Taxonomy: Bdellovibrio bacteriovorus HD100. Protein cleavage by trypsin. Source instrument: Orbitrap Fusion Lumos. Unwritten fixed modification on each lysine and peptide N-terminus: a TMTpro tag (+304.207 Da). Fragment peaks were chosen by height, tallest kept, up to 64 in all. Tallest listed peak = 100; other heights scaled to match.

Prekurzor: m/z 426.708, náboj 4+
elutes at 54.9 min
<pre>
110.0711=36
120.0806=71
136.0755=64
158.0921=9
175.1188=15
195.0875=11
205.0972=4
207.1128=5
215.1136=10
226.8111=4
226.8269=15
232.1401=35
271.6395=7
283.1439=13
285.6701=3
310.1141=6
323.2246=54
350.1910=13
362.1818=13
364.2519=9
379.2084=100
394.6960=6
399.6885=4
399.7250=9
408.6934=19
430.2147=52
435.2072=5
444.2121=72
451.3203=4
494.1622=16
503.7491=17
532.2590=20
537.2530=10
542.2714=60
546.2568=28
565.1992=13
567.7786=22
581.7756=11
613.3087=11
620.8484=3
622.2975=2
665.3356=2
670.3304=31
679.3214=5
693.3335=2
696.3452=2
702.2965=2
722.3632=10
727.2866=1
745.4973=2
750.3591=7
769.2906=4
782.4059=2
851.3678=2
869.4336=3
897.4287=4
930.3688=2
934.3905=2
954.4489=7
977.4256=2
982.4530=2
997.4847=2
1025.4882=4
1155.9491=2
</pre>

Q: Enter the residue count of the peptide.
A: A total of 13 residues.

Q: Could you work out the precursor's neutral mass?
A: First m/z − 1.00728, then × 4: 1702.803 Da.

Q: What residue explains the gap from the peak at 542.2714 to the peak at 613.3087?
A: The spacing comes out at 71.0373. That corresponds to alanine (A), residue mass 71.0371.

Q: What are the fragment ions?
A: {"y1 +R": 175.1188, "y2 +G": 232.1401, "y3 +F": 379.2084, "y4 +Y": 542.2714, "y4(2+)": 271.6395, "y5 +A": 613.3087, "y6 +G": 670.3304, "b5(2+)": 408.6934, "b6(2+) +A": 444.2121, "b8(2+) +FG": 546.2568, "b9(2+) +A": 581.7756, "y1-17": 158.0921, "y2-17": 215.1136, "y3-17": 362.1818, "b5-18(2+)": 399.6885, "b6-18(2+)": 435.2072, "b8-18(2+)": 537.2530, "int. FG": 205.0972, "imm(H)": 110.0711, "imm(F)": 120.0806, "imm(Y)": 136.0755}

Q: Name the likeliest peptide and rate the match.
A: HGDDSAFGAYFGR
Reliability: secure

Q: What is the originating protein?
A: Major outer membrane protein (Bd0427, Q6MQN4), residues 76 to 88.

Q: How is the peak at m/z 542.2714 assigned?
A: The identity of the m/z 542.2714 peak is y4: the last 4 residues (YFGR), charge 1+.

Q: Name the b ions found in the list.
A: b5, b6, b8 and b9.